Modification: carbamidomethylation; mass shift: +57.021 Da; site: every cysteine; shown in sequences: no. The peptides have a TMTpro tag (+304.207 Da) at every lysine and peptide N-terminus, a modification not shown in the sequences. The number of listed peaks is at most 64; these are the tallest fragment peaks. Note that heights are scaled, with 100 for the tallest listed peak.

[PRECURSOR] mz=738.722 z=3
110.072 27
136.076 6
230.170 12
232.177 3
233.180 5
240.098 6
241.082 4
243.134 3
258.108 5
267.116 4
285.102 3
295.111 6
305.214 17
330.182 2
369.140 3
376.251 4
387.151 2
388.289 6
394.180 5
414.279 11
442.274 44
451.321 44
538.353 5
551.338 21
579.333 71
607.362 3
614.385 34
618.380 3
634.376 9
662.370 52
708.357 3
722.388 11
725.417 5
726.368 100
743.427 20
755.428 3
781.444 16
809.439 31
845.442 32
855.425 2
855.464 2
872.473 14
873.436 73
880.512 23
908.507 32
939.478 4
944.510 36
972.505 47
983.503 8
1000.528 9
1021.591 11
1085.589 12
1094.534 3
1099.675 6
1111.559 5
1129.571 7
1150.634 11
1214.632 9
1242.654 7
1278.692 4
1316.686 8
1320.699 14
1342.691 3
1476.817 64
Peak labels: 451.32 [y1] | 614.39 [y2] | 743.43 [y3] | 872.47 [y4] | 1000.53 [y5] | 1129.57 [y6] | 1242.65 [y7] | 442.27 [b1] | 579.33 [b2] | 726.37 [b3] | 873.44 [b4] | 972.51 [b5] | 1085.59 [b6] | 1214.63 [b7] | 1342.69 [b8] | 725.42 [y3-H2O] | 983.50 [y5-NH3] | 1111.56 [y6-H2O] | 662.37 [b3-CH4SO] | 708.36 [b3-H2O] | 809.44 [b4-CH4SO] | 855.43 [b4-H2O] | 908.51 [b5-CH4SO] | 1021.59 [b6-CH4SO] | 1150.63 [b7-CH4SO] | 1278.69 [b8-CH4SO] | 414.28 [a1] | 551.34 [a2] | 845.44 [a4] | 944.51 [a5] | 240.10 [EQ-H2O internal] | 243.13 [LE internal] | 258.11 [EQ internal] | 267.12 [M[Oxidation]F-CO internal] | 285.10 [HM[Oxidation] internal] | 295.11 [M[Oxidation]F internal] | 369.14 [EQE-H2O internal] | 387.15 [EQE internal] | 394.18 [M[Oxidation]FV internal] | 110.07 [H immonium] | 136.08 [Y immonium] | 305.21 [tag ion]
Suggested sequence: HHM[Oxidation]FVLEQEEYK [99%]
Modified residues: oxidation on M3
Formula: C88[13C]14H154N20[15N]4O28S
Intensity explained: 80%
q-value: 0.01
Termini: one end was not made by the enzyme

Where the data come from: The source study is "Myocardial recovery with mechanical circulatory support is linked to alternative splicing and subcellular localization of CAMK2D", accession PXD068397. Sample organism: Homo sapiens. The proteins were cleaved with trypsin. The spectra were recorded on Q Exactive HF-X. Peaks come from MaxQuant's processed lists, in which most multiply charged fragments are given as 1+.